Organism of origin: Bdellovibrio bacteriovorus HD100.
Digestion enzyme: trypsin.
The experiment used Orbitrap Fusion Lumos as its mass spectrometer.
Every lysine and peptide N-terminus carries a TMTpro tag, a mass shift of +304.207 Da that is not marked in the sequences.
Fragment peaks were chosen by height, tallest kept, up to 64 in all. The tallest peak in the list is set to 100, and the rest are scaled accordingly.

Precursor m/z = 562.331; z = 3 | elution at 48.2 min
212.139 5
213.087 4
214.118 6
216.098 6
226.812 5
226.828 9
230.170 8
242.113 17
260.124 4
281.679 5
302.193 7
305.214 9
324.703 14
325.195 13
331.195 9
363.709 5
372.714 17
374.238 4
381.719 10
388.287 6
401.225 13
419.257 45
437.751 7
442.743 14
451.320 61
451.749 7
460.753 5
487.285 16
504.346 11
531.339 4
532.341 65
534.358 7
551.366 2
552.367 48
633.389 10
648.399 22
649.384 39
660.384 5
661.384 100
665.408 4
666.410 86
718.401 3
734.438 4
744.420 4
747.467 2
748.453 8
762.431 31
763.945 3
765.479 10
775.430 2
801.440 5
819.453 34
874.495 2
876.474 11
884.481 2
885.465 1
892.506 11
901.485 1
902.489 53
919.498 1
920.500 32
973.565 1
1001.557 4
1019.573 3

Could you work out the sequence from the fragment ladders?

Precursor m/z = 562.331, charge = 3+, neutral mass = 1683.971 Da.

Stepping through the y ions from the C-terminus, beginning from water plus a proton (19.018):
y1 451.320: +432.302 = K(+304.21)
y2 552.367: +101.047 = T
y3 666.410: +114.043 = N
y4 765.479: +99.069 = V
From the last y ion up to MH+: 919.50 = an unassigned stretch

Reading from the N-terminal end, the b series starts at a proton (1.007):
b1 419.257: +418.250 = N with the terminal +304.21
b2 532.341: +113.084 = L/I
b3 661.384: +129.043 = E
b4 762.431: +101.047 = T
b5 819.453: +57.022 = G
b6 920.500: +101.047 = T
b7 1019.573: +99.073 = V
From the last b ion to the whole peptide (MH+, less water): 647.39 = an unassigned stretch

The match is the peptide NLETGTVNTK. Its calculated mass is 1683.965 Da. The ladders do not distinguish L from I.

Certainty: very strong, 99%
Labelled peaks:
int VN	214.118
int NT	216.098
int TGT-H2O	242.113
int TGT	260.124
tag ion	305.214
y3-H2O(2+)	324.703
y3-NH3(2+)	325.195
y4-H2O(2+)	374.238
b1	419.257
y1	451.320
a2	504.346
b2	532.341
y2-H2O	534.358
y2	552.367
a3	633.389
y3-H2O	648.399
y3-NH3	649.384
b3	661.384
y3	666.410
a4	734.438
b4-H2O	744.420
y4-H2O	747.467
y4-NH3	748.453
b4	762.431
y4	765.479
b5-H2O	801.440
b5	819.453
a6	892.506
b6-H2O	902.489
b6	920.500
b7-H2O	1001.557
b7	1019.573